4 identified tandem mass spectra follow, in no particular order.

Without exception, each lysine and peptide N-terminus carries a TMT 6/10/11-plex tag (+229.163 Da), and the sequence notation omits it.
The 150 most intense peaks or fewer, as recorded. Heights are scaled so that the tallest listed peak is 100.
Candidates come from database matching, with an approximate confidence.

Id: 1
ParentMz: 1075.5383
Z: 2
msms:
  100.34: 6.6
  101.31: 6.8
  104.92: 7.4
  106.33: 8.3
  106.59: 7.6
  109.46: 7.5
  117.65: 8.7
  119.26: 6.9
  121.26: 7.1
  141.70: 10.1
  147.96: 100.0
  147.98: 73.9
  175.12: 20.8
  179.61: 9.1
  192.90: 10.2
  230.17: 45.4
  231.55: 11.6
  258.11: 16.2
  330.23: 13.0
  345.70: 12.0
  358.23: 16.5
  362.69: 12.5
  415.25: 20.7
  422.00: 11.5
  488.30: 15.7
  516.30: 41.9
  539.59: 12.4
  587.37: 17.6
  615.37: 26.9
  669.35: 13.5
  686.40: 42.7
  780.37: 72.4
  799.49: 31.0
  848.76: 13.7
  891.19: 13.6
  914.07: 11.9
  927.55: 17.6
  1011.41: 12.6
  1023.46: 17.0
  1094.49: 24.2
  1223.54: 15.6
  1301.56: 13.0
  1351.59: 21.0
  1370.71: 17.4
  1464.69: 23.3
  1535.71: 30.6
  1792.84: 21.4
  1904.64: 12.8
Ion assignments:
175.12: y1
780.37: y7
1094.49: y10
1223.54: y11
1351.59: y12
1535.71: y14
1792.84: y17
358.23: b1
415.25: b2
516.30: b3
615.37: b4
686.40: b5
799.49: b6
927.55: b7
1370.71: b11
330.23: a1
488.30: a3
587.37: a4
258.11: internal QE
230.17: cleaved tag
Candidate: QGTVALQEAQDTMQGTSR
Chance of being right: 0.99
Bond coverage: 10 of 17; Protein: Laminin subunit beta-3 (LAMB3, A0A8C0SZC7); Location: 989-1006; Residues the ladder does not order: A9-D11, T12-S17

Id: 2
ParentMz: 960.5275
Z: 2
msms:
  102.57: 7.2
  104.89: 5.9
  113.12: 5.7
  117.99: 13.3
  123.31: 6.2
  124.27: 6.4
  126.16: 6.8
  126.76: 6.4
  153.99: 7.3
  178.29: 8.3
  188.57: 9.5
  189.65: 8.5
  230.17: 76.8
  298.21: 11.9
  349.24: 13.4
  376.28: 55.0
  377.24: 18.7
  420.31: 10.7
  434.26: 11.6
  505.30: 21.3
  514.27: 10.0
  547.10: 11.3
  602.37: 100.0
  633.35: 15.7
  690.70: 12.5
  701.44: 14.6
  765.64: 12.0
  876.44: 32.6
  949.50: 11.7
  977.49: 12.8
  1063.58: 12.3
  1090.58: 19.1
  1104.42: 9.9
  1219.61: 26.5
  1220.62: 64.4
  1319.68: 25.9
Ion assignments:
376.28: y1
602.37: y3
701.44: y4
377.24: b1
434.26: b2
505.30: b3
633.35: b4
876.44: b6
977.49: b7
1090.58: b8
1219.61: b9
349.24: a1
230.17: cleaved tag
Candidate: FGAQQDTIEVPEK
Chance of being right: 0.99
Bond coverage: 10 of 12; Protein: DNA replication licensing factor MCM2 (MCM2, A0A8C0TZW4); Location: 850-862; Residues the ladder does not order: Q5-D6, P11-E12

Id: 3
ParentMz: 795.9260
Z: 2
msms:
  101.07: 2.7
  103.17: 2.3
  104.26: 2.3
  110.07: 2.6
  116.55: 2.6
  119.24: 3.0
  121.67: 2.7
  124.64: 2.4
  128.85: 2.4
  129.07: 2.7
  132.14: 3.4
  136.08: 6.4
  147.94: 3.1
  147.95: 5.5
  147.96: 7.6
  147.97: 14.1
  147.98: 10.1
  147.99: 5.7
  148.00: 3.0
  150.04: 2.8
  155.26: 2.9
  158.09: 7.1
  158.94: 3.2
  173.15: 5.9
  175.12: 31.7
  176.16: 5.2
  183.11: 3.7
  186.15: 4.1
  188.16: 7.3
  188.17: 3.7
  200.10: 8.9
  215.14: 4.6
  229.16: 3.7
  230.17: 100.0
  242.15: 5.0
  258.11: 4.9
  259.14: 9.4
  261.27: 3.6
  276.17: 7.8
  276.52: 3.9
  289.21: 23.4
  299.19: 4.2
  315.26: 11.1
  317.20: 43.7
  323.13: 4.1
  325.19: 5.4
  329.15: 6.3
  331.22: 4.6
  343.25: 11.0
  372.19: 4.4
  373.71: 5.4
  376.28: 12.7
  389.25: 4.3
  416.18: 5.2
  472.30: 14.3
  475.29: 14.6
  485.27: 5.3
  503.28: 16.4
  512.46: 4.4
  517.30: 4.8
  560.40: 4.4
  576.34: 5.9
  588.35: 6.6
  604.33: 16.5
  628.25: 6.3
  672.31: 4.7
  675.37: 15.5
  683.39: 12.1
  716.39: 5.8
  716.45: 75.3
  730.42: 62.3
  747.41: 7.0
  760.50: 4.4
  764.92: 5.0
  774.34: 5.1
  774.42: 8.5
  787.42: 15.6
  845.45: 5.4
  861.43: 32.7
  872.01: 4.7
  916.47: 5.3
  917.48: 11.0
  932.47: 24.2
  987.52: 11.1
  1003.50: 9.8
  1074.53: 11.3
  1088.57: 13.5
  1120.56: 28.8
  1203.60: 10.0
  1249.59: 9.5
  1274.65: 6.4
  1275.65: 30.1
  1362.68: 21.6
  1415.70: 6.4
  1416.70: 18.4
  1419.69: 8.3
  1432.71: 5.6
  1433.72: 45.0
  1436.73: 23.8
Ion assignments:
175.12: y1
276.17: y2
389.25: y3
517.30: y4
588.35: y5
730.42: y7
845.45: y8
916.47: y9
987.52: y10
1088.57: y11
1274.65: y12
317.20: b1
503.28: b2
604.33: b3
675.37: b4
861.43: b6
932.47: b7
1003.50: b8
1074.53: b9
158.09: y1-17
259.14: y2-17
485.27: b2-18
289.21: a1
475.29: a2
576.34: a3
787.42: p-17^2
258.11: internal AAD
329.15: internal AADA
101.07: imm Q
230.17: cleaved tag
Candidate: SWTAADAAAQITR
Chance of being right: 0.99
Bond coverage: 12 of 12; Residues the ladder does not order: none

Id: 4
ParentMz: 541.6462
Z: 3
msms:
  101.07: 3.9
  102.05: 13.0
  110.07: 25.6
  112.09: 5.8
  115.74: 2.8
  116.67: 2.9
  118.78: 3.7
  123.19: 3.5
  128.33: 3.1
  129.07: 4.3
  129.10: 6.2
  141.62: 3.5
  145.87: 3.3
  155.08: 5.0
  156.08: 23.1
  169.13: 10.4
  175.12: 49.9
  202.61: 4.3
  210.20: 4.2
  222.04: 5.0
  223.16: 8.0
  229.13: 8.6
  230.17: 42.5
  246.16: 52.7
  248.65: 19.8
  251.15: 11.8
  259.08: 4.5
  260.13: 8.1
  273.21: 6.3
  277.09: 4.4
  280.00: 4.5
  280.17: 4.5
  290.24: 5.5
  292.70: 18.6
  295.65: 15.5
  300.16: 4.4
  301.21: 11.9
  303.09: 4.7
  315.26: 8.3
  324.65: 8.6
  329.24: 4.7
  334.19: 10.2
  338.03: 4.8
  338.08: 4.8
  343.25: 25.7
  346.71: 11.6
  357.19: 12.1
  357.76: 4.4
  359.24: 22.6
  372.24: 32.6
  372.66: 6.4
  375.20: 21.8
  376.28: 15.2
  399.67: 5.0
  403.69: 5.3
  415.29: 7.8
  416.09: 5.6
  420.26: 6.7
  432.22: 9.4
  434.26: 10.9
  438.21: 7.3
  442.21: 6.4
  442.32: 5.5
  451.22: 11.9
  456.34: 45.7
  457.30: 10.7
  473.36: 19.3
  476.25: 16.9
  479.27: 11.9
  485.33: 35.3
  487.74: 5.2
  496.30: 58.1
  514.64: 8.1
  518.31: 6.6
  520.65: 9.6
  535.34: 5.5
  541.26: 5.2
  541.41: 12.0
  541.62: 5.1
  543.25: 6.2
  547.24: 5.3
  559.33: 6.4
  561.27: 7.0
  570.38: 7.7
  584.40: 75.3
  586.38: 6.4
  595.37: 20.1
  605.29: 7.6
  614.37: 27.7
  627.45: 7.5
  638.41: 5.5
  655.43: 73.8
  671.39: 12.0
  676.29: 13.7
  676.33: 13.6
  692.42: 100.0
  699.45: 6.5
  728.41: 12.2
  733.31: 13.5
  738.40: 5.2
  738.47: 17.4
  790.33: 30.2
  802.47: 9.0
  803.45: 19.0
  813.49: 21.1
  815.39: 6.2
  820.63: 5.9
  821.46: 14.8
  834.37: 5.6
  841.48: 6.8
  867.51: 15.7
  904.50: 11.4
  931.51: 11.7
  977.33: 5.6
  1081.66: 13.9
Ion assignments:
175.12: y1
246.16: y2
359.24: y3
496.30: y4
248.65: y4^2
595.37: y5
692.42: y6
346.71: y6^2
821.46: y7
343.25: b1
456.34: b2
584.40: b3
655.43: b4
802.47: b5
931.51: b6
229.13: y2-17
479.27: y4-17
803.45: y7-18
904.50: y8-64
638.41: b4-17
738.47: b5-64
867.51: b6-64
315.26: a1
223.16: internal HI-28
251.15: internal HI
259.08: internal M(+15.99)E-18
277.09: internal M(+15.99)E
334.19: internal PVH
518.31: internal PVHIA
101.07: imm Q
102.05: imm E
110.07: imm H
112.09: imm R-17
230.17: cleaved tag
Candidate: LLQAM(+15.99)EPVHIAR
Chance of being right: 0.99
Bond coverage: 11 of 11; Residues the ladder does not order: none

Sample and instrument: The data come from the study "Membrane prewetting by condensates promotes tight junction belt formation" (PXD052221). organism=Canis lupus familiaris. The enzyme used for digestion was trypsin. The measurements were made on Orbitrap Fusion Lumos.